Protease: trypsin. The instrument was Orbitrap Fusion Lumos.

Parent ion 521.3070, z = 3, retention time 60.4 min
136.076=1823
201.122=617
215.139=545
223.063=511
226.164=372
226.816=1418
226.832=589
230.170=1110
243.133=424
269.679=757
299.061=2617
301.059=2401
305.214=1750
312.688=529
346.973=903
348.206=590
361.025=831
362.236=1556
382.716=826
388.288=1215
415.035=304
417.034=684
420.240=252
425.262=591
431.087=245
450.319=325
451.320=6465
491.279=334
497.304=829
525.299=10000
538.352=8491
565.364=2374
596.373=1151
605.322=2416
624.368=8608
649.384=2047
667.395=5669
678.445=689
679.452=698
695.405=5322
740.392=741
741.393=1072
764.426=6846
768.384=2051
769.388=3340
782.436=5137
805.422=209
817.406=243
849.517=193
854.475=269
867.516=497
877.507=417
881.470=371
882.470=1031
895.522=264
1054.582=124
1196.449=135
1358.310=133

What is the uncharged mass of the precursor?
Using (m/z − 1.00728) × 3, the mass is 1560.899 Da.

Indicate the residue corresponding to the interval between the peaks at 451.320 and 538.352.
They sit 87.032 apart, and that matches serine (S) (residue mass 87.032).

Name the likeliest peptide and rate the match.
* (+304.21)-GYVASLESK(+304.21) (high)

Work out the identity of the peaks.
* 136.08 = Y immonium
* 201.12 = int. SL
* 215.14 = int. LE-CO
* 226.16 = y1++
* 243.13 = int. LE
* 269.68 = y2++
* 305.21 = cleaved tag
* 362.24 = b1+
* 451.32 = y1+
* 497.30 = a2+
* 525.30 = b2+
* 538.35 = y2+
* 596.37 = a3+
* 624.37 = b3+
* 649.38 = y3-H2O+
* 667.40 = y3+
* 695.41 = b4+
* 764.43 = b5-H2O+
* 782.44 = b5+
* 867.52 = y5+
* 877.51 = b6-H2O+
* 895.52 = b6+